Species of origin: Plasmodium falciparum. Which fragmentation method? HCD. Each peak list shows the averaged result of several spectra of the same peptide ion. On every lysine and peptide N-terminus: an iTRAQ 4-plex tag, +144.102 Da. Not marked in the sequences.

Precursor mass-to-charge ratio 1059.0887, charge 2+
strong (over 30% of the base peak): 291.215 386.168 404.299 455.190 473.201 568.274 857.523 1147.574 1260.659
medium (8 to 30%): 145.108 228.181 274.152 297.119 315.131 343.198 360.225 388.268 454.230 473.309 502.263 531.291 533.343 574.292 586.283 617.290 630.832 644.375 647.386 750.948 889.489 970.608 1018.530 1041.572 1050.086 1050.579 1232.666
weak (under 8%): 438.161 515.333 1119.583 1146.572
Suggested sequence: EVEDKEEIPINELK
Conf.: secure, 99%
Runners-up: none found
Molecular formula: C85[13C]9H157N20[15N]3O31 | Theoretical neutral mass: 2116.1629 Da | Bonds covered: 11 of 13 | Order not shown by the fragments: V2-E3, P9-I10
Fragment assignments: y6 at 857.523, y1 at 291.215, b7 at 1147.574, y2 at 404.299, b8 at 1260.659, y10 2+ at 750.948, y4 at 647.386, b6 at 1018.530, precursor-NH3 2+ at 1050.579, b4 at 617.290, intact tag at 145.108, b1 at 274.152, b5 at 889.489, y7 at 970.608, b8 2+ at 630.832, b7 2+ at 574.292, a8 at 1232.666, y3 at 533.343, int(PINE) at 454.230, precursor-H2O 2+ at 1050.086, int(KEEI) at 644.375, int(KEE) at 531.291, b3 at 502.263, y3-H2O at 515.333, a7 at 1119.583